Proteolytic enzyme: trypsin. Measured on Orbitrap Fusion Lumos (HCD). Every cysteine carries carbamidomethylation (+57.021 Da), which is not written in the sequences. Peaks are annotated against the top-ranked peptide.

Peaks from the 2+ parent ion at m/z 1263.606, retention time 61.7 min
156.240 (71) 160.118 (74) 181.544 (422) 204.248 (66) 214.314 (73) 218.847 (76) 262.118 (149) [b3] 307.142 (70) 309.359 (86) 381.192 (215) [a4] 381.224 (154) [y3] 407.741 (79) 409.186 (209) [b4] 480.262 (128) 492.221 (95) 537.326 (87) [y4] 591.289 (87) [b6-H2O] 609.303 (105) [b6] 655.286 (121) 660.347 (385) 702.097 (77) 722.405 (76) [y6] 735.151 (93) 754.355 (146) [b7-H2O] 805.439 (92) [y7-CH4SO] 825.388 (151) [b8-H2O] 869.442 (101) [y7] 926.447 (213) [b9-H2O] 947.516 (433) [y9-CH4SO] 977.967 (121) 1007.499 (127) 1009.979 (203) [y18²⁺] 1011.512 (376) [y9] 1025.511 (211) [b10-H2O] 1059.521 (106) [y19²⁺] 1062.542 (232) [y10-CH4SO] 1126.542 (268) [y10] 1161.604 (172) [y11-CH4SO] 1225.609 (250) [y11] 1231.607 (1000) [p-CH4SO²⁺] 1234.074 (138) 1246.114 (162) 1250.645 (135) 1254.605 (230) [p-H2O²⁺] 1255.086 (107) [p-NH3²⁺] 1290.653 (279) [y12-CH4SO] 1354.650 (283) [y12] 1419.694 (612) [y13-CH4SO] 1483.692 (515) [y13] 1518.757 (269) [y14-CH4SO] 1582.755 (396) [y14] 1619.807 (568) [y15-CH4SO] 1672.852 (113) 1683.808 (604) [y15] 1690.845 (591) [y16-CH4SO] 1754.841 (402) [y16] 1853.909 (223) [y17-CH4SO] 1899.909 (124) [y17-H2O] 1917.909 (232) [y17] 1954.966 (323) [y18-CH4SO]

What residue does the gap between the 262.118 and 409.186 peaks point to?
A gap of 147.068 fits phenylalanine (F), residue mass 147.068.

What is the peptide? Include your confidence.
GFGFVTYATVEEVDAAM[+15.9949]NARPHK
Posterior probability: 99%

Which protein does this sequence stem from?
Heterogeneous nuclear ribonucleoprotein A1 (HNRNPA1, P09651), residues 56 to 78 (shared; other genes: 1).

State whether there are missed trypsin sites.
None were missed.